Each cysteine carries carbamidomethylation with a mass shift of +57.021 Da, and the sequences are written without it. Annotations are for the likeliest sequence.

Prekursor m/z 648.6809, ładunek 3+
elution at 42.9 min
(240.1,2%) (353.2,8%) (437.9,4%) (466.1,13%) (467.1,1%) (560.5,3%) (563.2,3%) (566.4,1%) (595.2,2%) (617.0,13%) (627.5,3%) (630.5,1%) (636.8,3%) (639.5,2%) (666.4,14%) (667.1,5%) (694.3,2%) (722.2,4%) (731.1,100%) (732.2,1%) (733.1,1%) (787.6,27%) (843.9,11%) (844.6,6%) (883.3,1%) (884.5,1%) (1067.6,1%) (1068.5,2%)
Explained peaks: 560.5 (y9 2+), 617.0 (y10 2+ +L), 666.4 (y11 2+ +V), 731.1 (y12 2+ +E), 787.6 (y13 2+ +I), 843.9 (y14 2+ +L), 563.2 (y14 3+), 240.1 (b2-H2O), 353.2 (b3-H2O), 466.1 (b4-H2O), 595.2 (b5-H2O), 694.3 (b6-H2O), 467.1 (b4-H2O iso1)
Possible identities:
- EQLIEVLNTLTEREEK	high
Modifications: none; Calculated monoisotopic mass: 1943.0211 Da; Matched intensity: 85%; Cleavages seen: 6 of 15; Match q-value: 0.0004; Precursor neutral mass: 1943.021 Da; Residues whose order the peaks leave open: E1-Q2, N8-K16

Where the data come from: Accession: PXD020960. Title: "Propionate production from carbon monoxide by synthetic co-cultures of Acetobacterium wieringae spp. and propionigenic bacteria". The study covers Acetobacterium wieringae and Anaerotignum neopropionicum DSM 3847. The peptides result from digestion with trypsin. Precursors were fragmented using CID; instrument: LTQ Orbitrap. Fragment tolerance: 0.5 m/z.